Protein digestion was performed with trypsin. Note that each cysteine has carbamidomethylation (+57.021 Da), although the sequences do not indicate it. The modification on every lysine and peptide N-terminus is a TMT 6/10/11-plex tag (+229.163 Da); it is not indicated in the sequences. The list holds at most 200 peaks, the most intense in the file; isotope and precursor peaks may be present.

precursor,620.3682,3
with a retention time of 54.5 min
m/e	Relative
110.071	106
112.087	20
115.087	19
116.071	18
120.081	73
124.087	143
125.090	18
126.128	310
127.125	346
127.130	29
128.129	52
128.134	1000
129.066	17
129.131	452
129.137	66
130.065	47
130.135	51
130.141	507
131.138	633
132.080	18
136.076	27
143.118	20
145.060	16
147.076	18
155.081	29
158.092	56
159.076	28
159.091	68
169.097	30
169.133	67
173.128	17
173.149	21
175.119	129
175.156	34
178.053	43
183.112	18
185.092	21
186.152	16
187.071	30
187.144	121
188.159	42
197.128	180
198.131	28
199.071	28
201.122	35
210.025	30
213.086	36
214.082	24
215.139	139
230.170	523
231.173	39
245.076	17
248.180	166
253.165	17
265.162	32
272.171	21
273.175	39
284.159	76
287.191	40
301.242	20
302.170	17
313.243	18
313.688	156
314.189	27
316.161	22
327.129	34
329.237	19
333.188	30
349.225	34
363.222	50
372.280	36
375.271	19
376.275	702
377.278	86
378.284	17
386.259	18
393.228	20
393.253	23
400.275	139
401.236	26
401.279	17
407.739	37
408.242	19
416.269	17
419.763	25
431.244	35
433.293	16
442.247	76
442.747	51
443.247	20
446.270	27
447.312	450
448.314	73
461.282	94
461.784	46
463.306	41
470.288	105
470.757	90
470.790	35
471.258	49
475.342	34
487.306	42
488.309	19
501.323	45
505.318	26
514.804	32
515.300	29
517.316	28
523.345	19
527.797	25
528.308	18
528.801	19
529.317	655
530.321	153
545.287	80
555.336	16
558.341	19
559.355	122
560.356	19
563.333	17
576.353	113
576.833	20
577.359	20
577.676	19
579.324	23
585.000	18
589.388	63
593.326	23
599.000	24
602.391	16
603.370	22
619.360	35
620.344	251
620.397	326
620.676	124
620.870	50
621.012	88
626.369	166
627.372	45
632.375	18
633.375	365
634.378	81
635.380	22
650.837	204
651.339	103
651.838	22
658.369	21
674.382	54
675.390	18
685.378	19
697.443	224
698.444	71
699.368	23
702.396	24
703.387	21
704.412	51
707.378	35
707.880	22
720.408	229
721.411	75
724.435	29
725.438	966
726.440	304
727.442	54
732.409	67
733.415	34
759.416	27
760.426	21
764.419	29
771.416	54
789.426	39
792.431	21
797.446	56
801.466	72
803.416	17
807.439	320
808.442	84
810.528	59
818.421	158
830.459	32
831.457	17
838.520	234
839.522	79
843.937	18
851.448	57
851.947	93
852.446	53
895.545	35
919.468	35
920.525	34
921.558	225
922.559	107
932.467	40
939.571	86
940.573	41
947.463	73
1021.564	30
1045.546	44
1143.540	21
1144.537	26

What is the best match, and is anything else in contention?
GIEPVITLSSGEAK
Probability correct: 99%

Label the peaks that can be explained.
126.13 reporter ion, 127.13 reporter ion, 127.13 reporter ion, 128.13 reporter ion, 128.13 reporter ion, 129.13 reporter ion, 129.14 reporter ion, 130.14 reporter ion, 130.14 reporter ion, 131.14 reporter ion, 145.06 int SG, 159.08 int GE-28, 169.13 int PV-28, 173.13 int LS-28, 183.11 int LS-18, 187.07 int GE, 187.14 int IT-28, 197.13 int PV, 198.13 int PV isotope, 201.12 int LS, 215.14 int IT, 230.17 tag ion, 231.17 tag ion isotope, 284.16 int TLS-18, 287.19 b1, 302.17 int TLS, 372.28 a2, 376.28 y1, 377.28 y1 isotope, 378.28 y1 2nd isotope, 400.28 b2, 401.28 b2 isotope, 447.31 y2, 448.31 y2 isotope, 501.32 a3, 529.32 b3, 530.32 b3 isotope, 558.34 y3-18, 576.35 y3, 577.36 y3 isotope, 626.37 b4, 627.37 b4 isotope, 633.38 y4, 634.38 y4 isotope, 635.38 y4 2nd isotope, 697.44 a5, 698.44 a5 isotope, 702.40 y5-18, 703.39 y5-17, 720.41 y5, 721.41 y5 isotope, 725.44 b5, 726.44 b5 isotope, 727.44 b5 2nd isotope, 789.43 y6-18, 807.44 y6, 808.44 y6 isotope, 810.53 a6, 838.52 b6, 839.52 b6 isotope, 920.53 y7, 921.56 b7-18, 922.56 b7-18 isotope, 939.57 b7, 940.57 b7 isotope, 1021.56 y8

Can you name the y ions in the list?
y1, y2, y3, y4, y5, y6, y7 and y8.